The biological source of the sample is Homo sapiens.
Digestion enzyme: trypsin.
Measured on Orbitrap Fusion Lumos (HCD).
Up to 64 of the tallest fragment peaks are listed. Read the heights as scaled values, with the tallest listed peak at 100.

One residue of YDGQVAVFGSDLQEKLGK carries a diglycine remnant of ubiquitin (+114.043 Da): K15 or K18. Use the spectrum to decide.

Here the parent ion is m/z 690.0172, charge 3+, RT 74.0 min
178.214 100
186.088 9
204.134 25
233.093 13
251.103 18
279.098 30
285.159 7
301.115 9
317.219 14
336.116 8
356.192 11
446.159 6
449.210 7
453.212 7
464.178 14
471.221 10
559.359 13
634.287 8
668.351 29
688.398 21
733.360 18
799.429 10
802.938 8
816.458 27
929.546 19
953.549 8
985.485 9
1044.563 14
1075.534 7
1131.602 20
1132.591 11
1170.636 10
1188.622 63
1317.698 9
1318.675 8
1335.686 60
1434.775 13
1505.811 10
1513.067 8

For y2 at 204.134 and y3 at 317.219, K15 gives a match and placement on K18 gives none. K15 bears the modification, and the peptide is YDGQVAVFGSDLQEK[+114.0429]LGK.

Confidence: very high
Identified fragments: y2 = 204.134 | y3 = 317.219 | y4 = 559.359 | y5 = 688.398 | y6 = 816.458 | y7 = 929.546 | y8 = 1044.563 | y9 = 1131.602 | y10 = 1188.622 | y11 = 1335.686 | y11^2+ = 668.351 | y12 = 1434.775 | y13 = 1505.811 | y14^2+ = 802.938 | b2 = 279.098 | b3 = 336.116 | b4 = 464.178 | b6 = 634.287 | b7 = 733.360 | y6-17 = 799.429 | y11-18 = 1317.698 | y11-17 = 1318.675 | b4-18 = 446.159 | a2 = 251.103 | int. GQ = 186.088 | int. GQV = 285.159 | int. DGQ = 301.115 | int. GQVA = 356.192